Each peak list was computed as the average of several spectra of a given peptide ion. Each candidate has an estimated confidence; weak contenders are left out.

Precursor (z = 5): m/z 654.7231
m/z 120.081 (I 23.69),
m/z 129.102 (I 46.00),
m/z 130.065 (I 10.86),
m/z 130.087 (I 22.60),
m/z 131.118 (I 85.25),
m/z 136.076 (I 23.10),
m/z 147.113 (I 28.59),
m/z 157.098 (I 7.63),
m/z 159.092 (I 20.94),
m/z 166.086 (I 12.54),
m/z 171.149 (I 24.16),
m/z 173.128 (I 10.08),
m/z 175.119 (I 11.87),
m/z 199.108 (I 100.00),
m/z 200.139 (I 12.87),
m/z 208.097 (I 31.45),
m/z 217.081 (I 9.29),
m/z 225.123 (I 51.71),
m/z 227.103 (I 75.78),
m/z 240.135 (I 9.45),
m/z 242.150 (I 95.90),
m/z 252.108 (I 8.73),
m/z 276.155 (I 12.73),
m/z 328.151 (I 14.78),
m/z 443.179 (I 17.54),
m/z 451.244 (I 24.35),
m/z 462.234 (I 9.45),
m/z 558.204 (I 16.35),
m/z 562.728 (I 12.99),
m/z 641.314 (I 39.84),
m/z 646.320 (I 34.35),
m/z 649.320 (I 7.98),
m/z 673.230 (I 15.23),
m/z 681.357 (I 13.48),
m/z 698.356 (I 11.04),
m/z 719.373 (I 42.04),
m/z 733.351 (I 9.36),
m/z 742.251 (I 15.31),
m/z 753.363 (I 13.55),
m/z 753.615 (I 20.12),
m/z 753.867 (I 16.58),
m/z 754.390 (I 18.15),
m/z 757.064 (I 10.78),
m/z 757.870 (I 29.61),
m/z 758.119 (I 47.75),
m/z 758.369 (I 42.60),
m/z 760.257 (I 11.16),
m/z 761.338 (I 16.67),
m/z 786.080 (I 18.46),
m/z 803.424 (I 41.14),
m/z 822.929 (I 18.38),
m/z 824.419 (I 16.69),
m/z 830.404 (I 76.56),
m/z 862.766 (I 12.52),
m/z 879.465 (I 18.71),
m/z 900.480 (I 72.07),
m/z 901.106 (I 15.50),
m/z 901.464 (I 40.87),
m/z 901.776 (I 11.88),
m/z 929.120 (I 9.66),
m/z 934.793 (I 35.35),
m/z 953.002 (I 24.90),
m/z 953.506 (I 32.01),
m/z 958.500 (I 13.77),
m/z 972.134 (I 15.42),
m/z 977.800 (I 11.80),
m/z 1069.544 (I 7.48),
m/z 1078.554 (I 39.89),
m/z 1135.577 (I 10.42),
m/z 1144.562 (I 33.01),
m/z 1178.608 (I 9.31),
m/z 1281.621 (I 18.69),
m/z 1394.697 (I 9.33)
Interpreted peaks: 147.113 -> y1 +K, 276.155 -> y2 +E, 462.234 -> y3 +W, 646.320 -> y5 +PS, 733.351 -> y6 +S, 830.404 -> y7 +P, 958.500 -> y8 +K, 1144.562 -> y10 +GE, 1281.621 -> y11 +H, 641.314 -> y11(2+), 1394.697 -> y12 +L, 754.390 -> y13(2+) +L, 822.929 -> y14(2+) +H, 879.465 -> y15(2+) +L, 953.002 -> y16(2+) +F, 681.357 -> y17(3+) +H, 1078.554 -> y19(2+) +GG, 719.373 -> y19(3+), 757.064 -> y20(3+) +I, 1178.608 -> y21(2+) +S, 786.080 -> y21(3+), 824.419 -> y22(3+) +D, 862.766 -> y23(3+) +D, 901.106 -> y24(3+) +D, 934.793 -> y25(3+) +T, 977.800 -> y26(3+) +E, 242.150 -> b2 +IQ, 129.102 -> y1-H2O, 130.087 -> y1-NH3, 225.123 -> b2-NH3, 199.108 -> PE-CO internal, 217.081 -> TD internal, 227.103 -> PE internal, 252.108 -> GGH internal, 328.151 -> PET internal, 443.179 -> PETD internal, 558.204 -> PETDD internal, 673.230 -> PETDDD internal, 120.081 -> imm. F, 159.092 -> imm. W, 953.506 -> y16(2+) iso1
Peptide: IQPETDDDSIGGHFLHLLHGEKPSPSWEK
Certainty: firm
Other contenders: none close

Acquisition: The sample was obtained from Escherichia coli. Which fragmentation method? HCD.